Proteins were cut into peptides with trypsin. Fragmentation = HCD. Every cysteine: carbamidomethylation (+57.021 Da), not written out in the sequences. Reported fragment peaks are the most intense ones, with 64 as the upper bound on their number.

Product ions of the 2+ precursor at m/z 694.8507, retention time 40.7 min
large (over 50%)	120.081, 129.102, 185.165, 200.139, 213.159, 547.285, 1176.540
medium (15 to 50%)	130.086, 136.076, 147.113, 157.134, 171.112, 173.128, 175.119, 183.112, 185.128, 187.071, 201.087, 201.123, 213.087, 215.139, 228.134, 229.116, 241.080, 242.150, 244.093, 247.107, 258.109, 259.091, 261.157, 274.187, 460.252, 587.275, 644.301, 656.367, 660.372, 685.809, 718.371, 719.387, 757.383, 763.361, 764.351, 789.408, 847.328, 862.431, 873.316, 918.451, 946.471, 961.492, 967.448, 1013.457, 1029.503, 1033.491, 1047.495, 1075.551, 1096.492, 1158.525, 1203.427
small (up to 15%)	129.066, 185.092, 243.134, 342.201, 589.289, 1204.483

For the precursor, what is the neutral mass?
Result 1387.687 Da; calc: (m/z − 1.00728) × 2.

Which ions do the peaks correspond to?
175.119  y(1) +R
274.187  y(2) +V
460.252  y(4) +GE
547.285  y(5) +S
660.372  y(6) +I
789.408  y(7) +E
918.451  y(8) +E
1047.495  y(9) +E
1176.540  y(10) +E
213.159  b(2) +LV
342.201  b(3) +E
1158.525  y(10)-18
185.165  a(2)

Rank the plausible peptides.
{"LVEEEEISGEVR": 0.99}